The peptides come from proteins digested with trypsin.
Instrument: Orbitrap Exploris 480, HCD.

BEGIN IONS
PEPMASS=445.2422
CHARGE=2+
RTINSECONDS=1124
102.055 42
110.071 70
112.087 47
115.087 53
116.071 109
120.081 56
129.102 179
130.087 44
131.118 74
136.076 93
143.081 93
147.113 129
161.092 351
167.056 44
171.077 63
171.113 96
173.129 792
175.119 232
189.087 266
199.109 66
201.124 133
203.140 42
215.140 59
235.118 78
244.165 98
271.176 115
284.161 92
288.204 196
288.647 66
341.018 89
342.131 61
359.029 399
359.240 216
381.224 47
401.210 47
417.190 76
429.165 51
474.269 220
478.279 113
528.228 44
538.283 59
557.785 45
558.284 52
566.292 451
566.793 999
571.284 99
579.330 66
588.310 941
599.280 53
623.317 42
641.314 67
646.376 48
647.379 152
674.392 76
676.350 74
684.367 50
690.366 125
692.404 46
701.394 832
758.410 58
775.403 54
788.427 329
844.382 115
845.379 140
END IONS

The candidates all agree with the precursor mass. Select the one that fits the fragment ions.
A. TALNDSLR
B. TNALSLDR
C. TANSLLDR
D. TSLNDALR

D, sequence TSLNDALR.

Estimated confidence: very strong
Peak assignments:
y5	588.310
y6	701.394
a2	161.092
y7	788.427
b2	189.087
y1	175.119
y4	474.269
y3	359.240
y2	288.204
y2-NH3	271.176
y5-NH3	571.284
b3-H2O	284.161
b2-H2O	171.077
y6-NH3	684.367
imm. R-NH3	112.087